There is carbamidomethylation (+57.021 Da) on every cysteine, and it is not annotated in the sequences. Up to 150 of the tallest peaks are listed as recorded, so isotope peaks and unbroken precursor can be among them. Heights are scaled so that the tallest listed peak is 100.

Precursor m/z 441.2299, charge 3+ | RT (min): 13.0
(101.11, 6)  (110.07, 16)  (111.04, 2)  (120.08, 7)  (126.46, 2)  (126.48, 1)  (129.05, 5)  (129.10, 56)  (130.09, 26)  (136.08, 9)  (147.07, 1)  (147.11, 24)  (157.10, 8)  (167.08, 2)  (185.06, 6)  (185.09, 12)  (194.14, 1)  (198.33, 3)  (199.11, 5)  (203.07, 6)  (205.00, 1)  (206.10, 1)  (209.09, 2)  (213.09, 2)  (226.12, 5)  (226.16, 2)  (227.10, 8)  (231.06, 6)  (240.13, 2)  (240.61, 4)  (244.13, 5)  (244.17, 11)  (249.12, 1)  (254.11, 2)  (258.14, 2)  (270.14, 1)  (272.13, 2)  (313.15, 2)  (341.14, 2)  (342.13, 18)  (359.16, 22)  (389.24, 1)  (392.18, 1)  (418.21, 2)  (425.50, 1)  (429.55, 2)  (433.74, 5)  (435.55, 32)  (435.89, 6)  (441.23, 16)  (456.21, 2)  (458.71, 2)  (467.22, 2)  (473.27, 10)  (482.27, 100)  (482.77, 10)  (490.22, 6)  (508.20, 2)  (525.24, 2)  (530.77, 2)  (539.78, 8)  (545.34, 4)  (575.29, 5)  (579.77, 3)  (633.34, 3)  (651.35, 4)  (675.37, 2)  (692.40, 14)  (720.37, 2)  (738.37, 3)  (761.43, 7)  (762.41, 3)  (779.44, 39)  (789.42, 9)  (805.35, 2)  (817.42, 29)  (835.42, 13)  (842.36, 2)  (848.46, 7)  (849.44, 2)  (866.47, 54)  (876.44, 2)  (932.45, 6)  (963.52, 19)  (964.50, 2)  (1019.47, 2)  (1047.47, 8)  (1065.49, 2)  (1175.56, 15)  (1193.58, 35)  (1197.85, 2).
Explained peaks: y1 (147.11) | y3 (389.24) | y4 (545.34) | y5 (692.40) | y6 (779.44) | y7 (866.47) | y7^2+ (433.74) | y8 (963.52) | y8^2+ (482.27) | y9^2+ (539.78) | y10 (1193.58) | b2 (244.13) | b3 (359.16) | b4 (456.21) | b5^2+ (272.13) | b8^2+ (467.22) | b10 (1175.56) | y1-H2O (129.10) | y1-NH3 (130.09) | y2-H2O (258.14) | y6-H2O (761.43) | y6-NH3 (762.41) | y7-H2O (848.46) | y7-NH3 (849.44) | y9-H2O^2+ (530.77) | b2-H2O (226.12) | b2-NH3 (227.10) | b3-H2O (341.14) | b3-NH3 (342.13) | b5-H2O (525.24) | b8-NH3^2+ (458.71) | b10-NH3^2+ (579.77) | a1 (101.11) | prec-NH3^3+ (435.55) | prec^3+ (441.23) | PS-CO internal (157.10) | PS-H2O internal (167.08) | PS internal (185.09) | DD-CO internal (203.07) | DP internal (213.09) | DD internal (231.06) | PSSFR internal (575.29) | F immonium (120.08) | prec-NH3^3+ iso1 (435.89) | y8^2+ iso1 (482.77)
Interpretation: KDDPSSFRLEK - 0.99
Precursor error: +0.4 ppm
Cleavages seen: 9 of 10
Protein's organism: Sordaria macrospora

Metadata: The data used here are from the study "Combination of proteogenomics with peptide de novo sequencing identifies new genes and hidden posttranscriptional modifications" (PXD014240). The biological material was derived from Sordaria macrospora. Conditions of this sample: strain: R19027 (wild type); genotype: wild type; genome: PRJNA391581; material: mycelium; time: 7 days; medium: BMM liquid medium; method: trypsin digestion, pH 8. The digestion used trypsin.